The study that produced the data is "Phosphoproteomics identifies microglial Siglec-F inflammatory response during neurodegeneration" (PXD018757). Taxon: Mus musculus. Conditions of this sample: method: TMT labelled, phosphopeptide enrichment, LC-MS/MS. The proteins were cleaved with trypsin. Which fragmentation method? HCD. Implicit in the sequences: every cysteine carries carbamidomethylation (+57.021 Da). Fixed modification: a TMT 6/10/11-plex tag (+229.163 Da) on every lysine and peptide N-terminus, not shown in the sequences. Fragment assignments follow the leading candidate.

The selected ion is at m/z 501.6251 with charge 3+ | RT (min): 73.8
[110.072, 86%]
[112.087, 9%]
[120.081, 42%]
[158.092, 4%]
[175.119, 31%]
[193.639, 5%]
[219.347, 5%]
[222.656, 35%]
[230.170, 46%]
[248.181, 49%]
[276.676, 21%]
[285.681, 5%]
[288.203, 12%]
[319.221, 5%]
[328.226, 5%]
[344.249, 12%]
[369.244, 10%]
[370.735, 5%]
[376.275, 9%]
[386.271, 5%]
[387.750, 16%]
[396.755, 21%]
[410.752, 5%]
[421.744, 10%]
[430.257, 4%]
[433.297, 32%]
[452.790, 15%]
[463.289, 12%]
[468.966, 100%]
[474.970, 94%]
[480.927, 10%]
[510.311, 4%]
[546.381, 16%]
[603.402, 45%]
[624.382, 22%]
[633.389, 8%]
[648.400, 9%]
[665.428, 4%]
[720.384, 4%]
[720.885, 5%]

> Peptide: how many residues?
It contains 9 residues.

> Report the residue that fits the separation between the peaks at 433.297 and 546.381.
Peak-to-peak difference 113.084; matches leucine or isoleucine (L/I), residue mass 113.084.

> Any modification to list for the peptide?
Yes, it carries phosphorylation on S3.

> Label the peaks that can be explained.
376.275,y1 +K
433.297,y2 +G
546.381,y3 +L
603.402,y4 +G
370.735,y5^2+ +H
386.271,b1 +R
193.639,b1^2+
510.311,y8-H3PO4^2+
276.676,b3-H3PO4^2+
665.428,b4-H3PO4
430.257,b6-H3PO4^2+
468.966,precursor-H3PO4^3+
110.072,immonium H
112.087,immonium R-NH3
230.170,tag ion

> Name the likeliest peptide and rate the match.
RPS[+79.9663]LHGLGK - 99%

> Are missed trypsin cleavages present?
There are none.

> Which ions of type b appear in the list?
b1.